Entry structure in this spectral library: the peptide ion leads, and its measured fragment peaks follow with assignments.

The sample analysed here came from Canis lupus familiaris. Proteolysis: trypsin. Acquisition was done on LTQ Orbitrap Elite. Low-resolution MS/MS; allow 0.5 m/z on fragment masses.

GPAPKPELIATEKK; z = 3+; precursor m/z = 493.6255
226.16/13 <b3>
274.21/24
275.17/18
359.39/23
430.37/12
439.87/12
443.93/22
447.29/20
462.54/14
474.00/17
474.84/28 <y13(3+)>
476.09/21
477.50/21
478.50/34
481.39/50
482.30/15
484.17/28
484.95/29
558.10/18
565.57/11
569.70/57
572.03/14
576.38/24 <y5>
580.36/13
592.09/12
593.65/60
594.45/21
602.61/26
613.48/11
615.76/16
622.31/42
627.47/29 <y11(2+)>
662.86/34 <y12(2+)>
666.26/60
667.02/12
670.84/25
680.02/100
689.46/13 <y6>
695.81/12
790.63/21 <b8>
Conf.: very high, 99%